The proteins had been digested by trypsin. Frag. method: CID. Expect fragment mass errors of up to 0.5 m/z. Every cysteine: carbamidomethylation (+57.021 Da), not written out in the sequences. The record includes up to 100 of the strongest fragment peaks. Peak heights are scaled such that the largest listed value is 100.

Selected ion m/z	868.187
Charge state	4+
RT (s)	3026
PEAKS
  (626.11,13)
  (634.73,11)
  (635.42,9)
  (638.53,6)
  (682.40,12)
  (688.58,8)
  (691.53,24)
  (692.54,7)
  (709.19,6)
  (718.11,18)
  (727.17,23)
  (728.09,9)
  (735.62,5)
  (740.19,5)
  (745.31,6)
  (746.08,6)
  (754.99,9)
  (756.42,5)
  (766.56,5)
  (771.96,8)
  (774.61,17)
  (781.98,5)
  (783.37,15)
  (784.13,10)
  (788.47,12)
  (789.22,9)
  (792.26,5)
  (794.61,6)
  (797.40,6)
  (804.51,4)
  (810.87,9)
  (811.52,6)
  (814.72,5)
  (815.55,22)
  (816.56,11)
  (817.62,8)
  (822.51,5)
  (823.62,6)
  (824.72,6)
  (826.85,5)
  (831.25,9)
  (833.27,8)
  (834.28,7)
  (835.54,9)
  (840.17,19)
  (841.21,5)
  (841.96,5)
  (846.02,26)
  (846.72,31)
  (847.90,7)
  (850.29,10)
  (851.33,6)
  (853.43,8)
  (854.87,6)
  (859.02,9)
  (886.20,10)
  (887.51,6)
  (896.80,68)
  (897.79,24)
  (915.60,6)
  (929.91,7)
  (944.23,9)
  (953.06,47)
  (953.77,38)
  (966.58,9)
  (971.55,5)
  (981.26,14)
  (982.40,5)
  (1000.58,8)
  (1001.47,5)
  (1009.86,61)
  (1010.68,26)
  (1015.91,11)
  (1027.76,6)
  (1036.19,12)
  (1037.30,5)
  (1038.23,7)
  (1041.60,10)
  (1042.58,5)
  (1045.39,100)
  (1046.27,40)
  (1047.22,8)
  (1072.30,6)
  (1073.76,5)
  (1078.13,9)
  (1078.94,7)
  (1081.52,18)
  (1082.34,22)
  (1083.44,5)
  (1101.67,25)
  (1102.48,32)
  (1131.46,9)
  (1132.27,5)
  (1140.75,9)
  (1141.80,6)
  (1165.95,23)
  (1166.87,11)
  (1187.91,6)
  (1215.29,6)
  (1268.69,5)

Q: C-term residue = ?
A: K = lysine.

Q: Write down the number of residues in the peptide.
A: Number of residues: 31.

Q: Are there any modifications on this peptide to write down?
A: No, none to report.

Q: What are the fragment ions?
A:
1045.39 y18 2+
896.80 y15 2+
1009.86 y17 2+
953.06 y16 2+
1101.67 y19 2+
1165.95 y20 2+
840.17 b16 2+
783.37 b15 2+
634.73 b12 2+
1041.60 b10
688.58 y11 2+
1042.58 b10 isotope
1268.69 b12

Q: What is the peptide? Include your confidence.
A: THESDTGSPEVQIAILTDSINNLNEHLRTHK
Reliability: 0.99
Alternatives: none close

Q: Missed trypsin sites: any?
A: 1 altogether: after R28.

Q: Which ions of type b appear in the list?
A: b10, b12, b15 and b16.

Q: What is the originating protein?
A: Small ribosomal subunit protein uS15 (rpsO, P21473), residues 17 to 47.

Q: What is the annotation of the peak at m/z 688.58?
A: Identity of m/z 688.58: y11 2+ - the last 11 residues (NNLNEHLRTHK), charge 2+.